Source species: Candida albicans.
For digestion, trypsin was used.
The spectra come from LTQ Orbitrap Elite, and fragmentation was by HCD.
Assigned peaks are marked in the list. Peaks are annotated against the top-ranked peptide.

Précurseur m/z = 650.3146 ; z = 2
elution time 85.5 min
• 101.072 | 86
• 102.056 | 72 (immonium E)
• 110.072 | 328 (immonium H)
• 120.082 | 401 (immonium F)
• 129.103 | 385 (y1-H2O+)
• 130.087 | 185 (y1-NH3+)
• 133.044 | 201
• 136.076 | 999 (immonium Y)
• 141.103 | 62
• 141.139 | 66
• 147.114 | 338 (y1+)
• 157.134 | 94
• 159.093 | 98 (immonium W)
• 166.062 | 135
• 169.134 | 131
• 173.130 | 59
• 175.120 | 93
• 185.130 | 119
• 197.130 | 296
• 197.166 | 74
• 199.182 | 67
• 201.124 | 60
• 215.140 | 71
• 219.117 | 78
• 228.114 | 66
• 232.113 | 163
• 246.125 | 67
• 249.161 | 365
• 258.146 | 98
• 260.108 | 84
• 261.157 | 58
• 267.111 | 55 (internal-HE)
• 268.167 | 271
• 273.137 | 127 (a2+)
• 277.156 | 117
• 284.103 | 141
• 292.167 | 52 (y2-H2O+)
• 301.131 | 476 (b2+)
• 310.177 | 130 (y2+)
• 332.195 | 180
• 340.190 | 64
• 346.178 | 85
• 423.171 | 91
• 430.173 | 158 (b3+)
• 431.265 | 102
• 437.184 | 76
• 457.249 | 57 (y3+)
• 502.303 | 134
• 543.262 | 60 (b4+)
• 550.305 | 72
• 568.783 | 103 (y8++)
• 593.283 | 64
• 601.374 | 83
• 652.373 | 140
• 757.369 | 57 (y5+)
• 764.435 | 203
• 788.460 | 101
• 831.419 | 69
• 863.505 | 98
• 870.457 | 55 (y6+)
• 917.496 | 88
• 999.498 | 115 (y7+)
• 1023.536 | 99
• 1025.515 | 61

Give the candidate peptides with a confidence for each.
{"YHEIWNFYK": 0.99}

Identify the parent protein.
Ribonucleotide-diphosphate reductase subunit (RNR21, Q5A0L0), residues 107 to 115.